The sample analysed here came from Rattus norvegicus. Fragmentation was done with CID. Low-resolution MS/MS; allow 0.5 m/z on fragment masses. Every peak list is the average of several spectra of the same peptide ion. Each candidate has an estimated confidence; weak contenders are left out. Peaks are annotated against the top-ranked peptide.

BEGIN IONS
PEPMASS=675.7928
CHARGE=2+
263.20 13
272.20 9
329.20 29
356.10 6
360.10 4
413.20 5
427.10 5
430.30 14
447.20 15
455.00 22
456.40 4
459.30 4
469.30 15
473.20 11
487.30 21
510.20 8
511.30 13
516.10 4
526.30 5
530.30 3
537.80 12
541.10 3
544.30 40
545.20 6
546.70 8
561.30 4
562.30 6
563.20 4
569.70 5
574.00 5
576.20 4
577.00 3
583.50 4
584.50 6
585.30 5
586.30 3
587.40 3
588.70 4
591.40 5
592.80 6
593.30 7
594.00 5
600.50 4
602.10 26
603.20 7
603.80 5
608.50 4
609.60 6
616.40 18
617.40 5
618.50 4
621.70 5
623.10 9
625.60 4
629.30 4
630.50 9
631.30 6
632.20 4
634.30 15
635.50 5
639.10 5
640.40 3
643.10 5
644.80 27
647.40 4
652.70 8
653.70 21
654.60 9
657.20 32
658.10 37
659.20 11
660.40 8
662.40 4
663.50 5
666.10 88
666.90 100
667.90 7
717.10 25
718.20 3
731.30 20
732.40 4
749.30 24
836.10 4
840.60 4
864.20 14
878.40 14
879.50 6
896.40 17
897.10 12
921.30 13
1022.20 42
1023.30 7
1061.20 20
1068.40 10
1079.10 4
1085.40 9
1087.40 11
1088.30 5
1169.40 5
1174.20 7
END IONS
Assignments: 666.90 -> parent-H2O++; 1022.20 -> b(9); 329.20 -> y(3); 602.10 -> b(5); 717.10 -> b(6); 749.30 -> y(7); 455.00 -> b(4); 487.30 -> y(5); 731.30 -> y(7)-H2O; 896.40 -> y(8); 634.30 -> y(6); 878.40 -> y(8)-H2O; 430.30 -> y(4); 864.20 -> b(7); 921.30 -> b(8); 272.20 -> y(2); 546.70 -> y(10)++; 1023.30 -> b(9) M+1; 603.20 -> b(5) M+1; 356.10 -> b(3); 879.50 -> y(8)-H2O M+1; 427.10 -> a(4); 413.20 -> y(4)-NH3; 718.20 -> b(6) M+1
Best candidate: C[+39.9949]DPVFDFGTGPR 0.99
PTMs: cyclised carbamidomethylation on C1
Theoretical neutral mass: 1349.5710 Da
Explained intensity: 39%
Bond coverage: 9 of 11